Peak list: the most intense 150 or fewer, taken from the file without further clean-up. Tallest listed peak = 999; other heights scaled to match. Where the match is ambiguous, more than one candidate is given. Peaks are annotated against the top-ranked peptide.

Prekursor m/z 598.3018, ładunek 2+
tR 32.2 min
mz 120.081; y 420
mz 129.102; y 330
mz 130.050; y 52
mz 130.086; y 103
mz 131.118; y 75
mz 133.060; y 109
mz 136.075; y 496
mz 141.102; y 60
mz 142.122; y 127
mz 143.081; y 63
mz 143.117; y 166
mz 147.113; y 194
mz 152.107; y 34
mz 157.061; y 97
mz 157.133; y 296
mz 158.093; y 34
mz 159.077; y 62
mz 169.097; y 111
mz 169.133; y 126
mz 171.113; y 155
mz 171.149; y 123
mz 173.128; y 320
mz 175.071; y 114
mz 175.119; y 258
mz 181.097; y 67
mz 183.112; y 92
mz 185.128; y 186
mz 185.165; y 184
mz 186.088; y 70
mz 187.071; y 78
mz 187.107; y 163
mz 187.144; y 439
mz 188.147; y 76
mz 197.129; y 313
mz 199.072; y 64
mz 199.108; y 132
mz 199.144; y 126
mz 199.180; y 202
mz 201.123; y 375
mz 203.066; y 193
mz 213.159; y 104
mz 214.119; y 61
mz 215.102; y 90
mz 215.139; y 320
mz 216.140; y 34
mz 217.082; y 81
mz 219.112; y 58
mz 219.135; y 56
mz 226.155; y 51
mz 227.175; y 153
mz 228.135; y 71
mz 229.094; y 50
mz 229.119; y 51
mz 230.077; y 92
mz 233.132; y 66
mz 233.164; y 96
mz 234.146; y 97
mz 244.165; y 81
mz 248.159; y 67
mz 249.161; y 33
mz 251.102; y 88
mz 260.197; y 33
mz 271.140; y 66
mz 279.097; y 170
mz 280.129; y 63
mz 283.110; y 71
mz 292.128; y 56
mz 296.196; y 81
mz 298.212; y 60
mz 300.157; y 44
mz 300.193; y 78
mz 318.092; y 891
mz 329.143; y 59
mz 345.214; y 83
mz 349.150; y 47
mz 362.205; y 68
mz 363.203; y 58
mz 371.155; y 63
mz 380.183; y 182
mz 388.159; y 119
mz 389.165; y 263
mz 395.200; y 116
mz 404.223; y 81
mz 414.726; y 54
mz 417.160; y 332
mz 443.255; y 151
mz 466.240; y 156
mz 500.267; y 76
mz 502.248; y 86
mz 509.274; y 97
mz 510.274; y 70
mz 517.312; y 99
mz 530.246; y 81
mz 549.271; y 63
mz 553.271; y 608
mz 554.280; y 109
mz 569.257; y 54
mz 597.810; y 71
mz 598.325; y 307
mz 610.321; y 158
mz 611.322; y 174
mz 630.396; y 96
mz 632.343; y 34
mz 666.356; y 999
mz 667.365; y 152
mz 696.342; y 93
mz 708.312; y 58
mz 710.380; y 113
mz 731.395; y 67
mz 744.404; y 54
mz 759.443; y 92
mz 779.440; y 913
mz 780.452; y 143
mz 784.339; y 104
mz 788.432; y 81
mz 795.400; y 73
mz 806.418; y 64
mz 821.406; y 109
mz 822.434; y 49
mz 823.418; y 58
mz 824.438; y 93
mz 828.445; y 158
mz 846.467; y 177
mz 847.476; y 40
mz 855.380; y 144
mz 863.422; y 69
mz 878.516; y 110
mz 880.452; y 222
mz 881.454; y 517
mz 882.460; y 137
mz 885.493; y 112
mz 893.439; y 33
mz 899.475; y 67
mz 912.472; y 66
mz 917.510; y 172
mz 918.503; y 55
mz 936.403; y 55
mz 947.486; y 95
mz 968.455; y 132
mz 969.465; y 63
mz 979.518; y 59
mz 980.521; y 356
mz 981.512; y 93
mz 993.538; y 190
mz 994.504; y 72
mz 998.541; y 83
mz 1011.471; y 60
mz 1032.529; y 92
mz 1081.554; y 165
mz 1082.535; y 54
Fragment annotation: y1 +R = 175.119, y3 +GY = 395.200, y4 +A = 466.240, y5 +S = 553.271, y6 +L = 666.356, y7 +I = 779.440, y8 +V = 878.516, y9 +D = 993.538, b2 +SD = 203.066, b3 +D = 318.092, b4 +V = 417.160, b5 +I = 530.246, y1-NH3 = 158.093, a2 = 175.071, a4 = 389.165, a5 = 502.248, internal-AGY = 292.128, Y immonium = 136.075, y5 M+1 = 554.280, y6 M+1 = 667.365
Interpretation: SDDVILSAGYR - almost certain
Elemental formula: C51H82N14O19 | Theoretical neutral mass: 1194.5881 Da | Share of listed intensity explained: 29% | Backbone bonds with an ion: 8 of 10 | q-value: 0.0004 | Order taken from the database: S1-D2, G9-Y10
Likely also present: LTVGNVTFQSK/2 at m/z 597.33, with y1 = 147.113, b2 = 215.139, y2 = 234.146, y3 = 362.205, y4 = 509.274, y5 = 610.321, y8 = 880.452, y9 = 979.518

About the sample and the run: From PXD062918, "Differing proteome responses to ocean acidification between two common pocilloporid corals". Sample: Stylophora pistillata. Conditions of this sample: material: whole body tissue; treatment: seawater pCO2 ~940 ppm; time: 62 days; medium: seawater at 28 C; method: Q Exactive HF, label-free. Protease used: trypsin. Fragmentation technique: HCD.